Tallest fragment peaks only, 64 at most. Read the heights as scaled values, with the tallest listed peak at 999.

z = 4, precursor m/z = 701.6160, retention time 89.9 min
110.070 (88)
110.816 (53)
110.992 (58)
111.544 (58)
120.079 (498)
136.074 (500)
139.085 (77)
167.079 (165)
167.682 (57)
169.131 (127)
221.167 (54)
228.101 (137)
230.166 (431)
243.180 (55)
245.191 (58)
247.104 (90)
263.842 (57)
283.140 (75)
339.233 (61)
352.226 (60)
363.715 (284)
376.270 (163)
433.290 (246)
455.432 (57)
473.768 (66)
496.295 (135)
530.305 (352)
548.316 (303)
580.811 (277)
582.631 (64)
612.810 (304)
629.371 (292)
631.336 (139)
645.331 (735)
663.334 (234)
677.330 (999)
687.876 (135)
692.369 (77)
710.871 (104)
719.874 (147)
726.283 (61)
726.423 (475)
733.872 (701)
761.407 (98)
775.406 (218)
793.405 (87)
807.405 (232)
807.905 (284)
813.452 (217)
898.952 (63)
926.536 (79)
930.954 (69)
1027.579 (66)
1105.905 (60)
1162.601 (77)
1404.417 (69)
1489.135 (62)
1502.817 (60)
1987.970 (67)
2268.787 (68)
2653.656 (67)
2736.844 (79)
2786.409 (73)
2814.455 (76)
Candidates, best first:
1. (+229.16)-DK(+229.16)PM(+15.99)YDEIFYTLSPVD(-18.01)GK(+229.16), 0.85
Mods: a TMT 6/10/11-plex tag on the N-terminus, a TMT 6/10/11-plex tag on K2, oxidation on M4, dehydration on D16 and a TMT 6/10/11-plex tag on K18 | Elemental formula: C121[13C]12H202N23[15N]3O37S | Monoisotopic mass: 2802.4759 Da | Share of listed intensity explained: 55% | Cleavages seen: 13 of 17 | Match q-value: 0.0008 | From protein: EH domain-containing protein 3 (Ehd3, Q9QXY6) | Protein positions: 444-461 | Species: Mus musculus | Precursor neutral mass: 2802.435 Da
Peak annotations: 120.08 is imm. F | 136.07 is imm. Y | 230.17 is cleaved tag | 363.72 is y5(2+) | 376.27 is y1 | 433.29 is y2 | 473.77 is b4(2+) | 530.31 is y3 | 612.81 is b6(2+) | 629.37 is y4 | 677.33 is b7(2+) | 726.42 is y5 | 733.87 is b8(2+) | 807.41 is b9(2+) | 807.91 is b9(2+) M+1 | 813.45 is y6 | 926.54 is y7 | 1027.58 is y8

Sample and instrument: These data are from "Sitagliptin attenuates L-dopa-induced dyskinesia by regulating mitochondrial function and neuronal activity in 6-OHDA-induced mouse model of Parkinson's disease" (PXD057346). Sample origin: Mus musculus. Conditions of this sample: run type: fraction series; material: striatum; mixed conditions: vehicle + L-dopa and sitagliptin + L-dopa; fraction: fraction 03. Enzyme used for proteolysis: trypsin. MS/MS on Orbitrap Exploris 240, fragmentation by HCD.